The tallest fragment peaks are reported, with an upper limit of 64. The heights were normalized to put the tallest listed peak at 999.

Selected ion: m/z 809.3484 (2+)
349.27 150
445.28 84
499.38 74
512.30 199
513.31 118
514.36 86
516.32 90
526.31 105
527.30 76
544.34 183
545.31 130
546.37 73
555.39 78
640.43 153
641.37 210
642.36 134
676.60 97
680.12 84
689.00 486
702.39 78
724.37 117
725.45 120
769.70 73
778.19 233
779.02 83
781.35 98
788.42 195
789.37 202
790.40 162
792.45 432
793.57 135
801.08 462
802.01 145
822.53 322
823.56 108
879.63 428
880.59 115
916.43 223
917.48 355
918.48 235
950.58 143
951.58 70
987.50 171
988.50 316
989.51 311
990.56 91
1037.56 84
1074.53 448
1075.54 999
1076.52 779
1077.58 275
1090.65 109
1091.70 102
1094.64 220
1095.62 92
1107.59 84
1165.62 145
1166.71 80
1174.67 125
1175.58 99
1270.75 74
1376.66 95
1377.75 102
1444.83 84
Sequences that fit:
#1 LESDVSAQM[+15.9949]EYC[+57.0215]R[+14.0157] | 0.70
#2 LESDVSAQM[+15.9949]E[+14.0157]YC[+57.0215]R | 0.20
Positional isomers that this scan does not fully resolve.
Source protein: Fibrinogen beta chain (FGB, P02675) | Protein positions: 212-224 | Organism: Homo sapiens | Precursor neutral mass: 1616.682 Da
Marked peaks for the leading candidate:
349.27: y2
512.30: y3
641.37: y4
788.42: y5
916.43: y6
987.50: y7
1074.53: y8
445.28: b4
544.34: b5
702.39: b7
1270.75: y10-H2O
526.31: b5-H2O
516.32: a5

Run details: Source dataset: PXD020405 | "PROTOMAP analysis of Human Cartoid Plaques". The sample was taken from Homo sapiens. The protease used was trypsin. Fragmentation | CID. Expect fragment mass errors of up to 0.5 m/z.